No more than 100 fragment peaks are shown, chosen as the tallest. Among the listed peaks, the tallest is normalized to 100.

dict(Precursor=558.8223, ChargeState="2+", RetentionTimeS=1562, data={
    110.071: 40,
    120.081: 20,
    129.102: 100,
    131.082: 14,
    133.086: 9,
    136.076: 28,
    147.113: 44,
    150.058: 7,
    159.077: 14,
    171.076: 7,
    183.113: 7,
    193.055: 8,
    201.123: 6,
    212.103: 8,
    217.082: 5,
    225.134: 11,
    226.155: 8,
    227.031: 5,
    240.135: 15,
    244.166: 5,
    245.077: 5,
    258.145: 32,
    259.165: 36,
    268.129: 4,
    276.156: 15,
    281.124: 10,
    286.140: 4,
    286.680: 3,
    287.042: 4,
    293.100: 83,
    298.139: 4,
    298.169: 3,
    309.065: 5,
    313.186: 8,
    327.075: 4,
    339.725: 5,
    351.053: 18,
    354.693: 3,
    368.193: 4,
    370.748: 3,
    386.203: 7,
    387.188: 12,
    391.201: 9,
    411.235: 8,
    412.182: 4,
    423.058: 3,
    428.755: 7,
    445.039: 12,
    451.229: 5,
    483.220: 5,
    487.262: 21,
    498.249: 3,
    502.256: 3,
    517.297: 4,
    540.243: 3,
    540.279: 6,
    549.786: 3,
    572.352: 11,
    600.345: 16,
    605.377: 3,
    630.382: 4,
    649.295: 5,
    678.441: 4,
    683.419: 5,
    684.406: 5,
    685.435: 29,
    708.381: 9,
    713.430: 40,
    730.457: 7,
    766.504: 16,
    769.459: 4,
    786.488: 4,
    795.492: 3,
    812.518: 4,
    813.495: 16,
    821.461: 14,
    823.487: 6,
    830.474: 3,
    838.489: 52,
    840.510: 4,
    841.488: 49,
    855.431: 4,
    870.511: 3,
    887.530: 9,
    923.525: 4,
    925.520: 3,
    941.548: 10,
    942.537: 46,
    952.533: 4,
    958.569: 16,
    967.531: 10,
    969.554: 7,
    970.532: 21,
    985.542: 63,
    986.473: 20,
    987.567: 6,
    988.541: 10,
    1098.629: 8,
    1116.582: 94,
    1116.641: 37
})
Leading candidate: GTATRILQEK - 99%
Mods: none; Chemical formula: C47H85N15O16; Calculated monoisotopic mass: 1115.6299 Da; Explained intensity: 41%; Source protein: RNA polymerase-associated protein CTR9 homolog (CTR9, Q6PD62); Protein positions: 435-444; Species: Homo sapiens; Order not fixed by the main ion series: G1-T2
Assigned peaks:
  129.102 y1-H2O
  131.082 a2
  147.113 y1
  159.077 b2
  212.103 b3-H2O
  258.145 y2-H2O
  276.156 y2
  386.203 y3-H2O
  387.188 y3-NH3
  487.262 b5
  517.297 y4
  572.352 a6
  600.345 b6
  630.382 y5
  685.435 a7
  713.430 b7
  769.459 y6-NH3
  786.488 y6
  813.495 a8
  841.488 b8
  870.511 y7-NH3
  887.530 y7
  941.548 y8-NH3
  942.537 a9
  958.569 y8
  970.532 b9
  1116.641 precursor

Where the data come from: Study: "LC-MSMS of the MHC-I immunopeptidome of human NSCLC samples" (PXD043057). Sample origin: Homo sapiens. Experimental condition: material: lung tumor tissue; clinical group: non-small cell lung carcinoma; extract: MHC class I immunoprecipitation (W6/32), eluted peptides. No protease was used to prepare these peptides. MS/MS acquired on orbitrap.